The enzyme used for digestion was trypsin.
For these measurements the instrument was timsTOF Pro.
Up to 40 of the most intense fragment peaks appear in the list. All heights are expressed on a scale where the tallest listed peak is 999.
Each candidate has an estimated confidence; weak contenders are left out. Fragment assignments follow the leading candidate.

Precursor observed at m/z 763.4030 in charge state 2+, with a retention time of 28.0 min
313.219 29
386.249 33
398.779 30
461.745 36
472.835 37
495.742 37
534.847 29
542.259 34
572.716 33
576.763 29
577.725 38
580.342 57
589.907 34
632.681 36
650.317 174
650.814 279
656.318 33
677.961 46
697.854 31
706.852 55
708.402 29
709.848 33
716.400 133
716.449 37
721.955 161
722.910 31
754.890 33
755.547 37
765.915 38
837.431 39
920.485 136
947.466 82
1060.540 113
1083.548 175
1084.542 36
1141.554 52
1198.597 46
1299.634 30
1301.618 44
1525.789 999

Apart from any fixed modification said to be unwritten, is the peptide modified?
No, none to report.

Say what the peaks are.
716.400 is y6, 920.485 is y8 +GF, 1083.548 is y9 +Y, 1198.597 is y10 +D, 1299.634 is y11 +T, 650.317 is y11²⁺, 706.852 is y12²⁺ +L, 947.466 is b8, 1141.554 is b10 +GH, 697.854 is y12-H2O²⁺, 754.890 is precursor-NH3²⁺, 1525.789 is precursor, 1084.542 is y9 13C

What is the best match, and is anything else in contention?
ILTDYGFHGHPLR, probability 99%

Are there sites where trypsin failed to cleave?
No, none.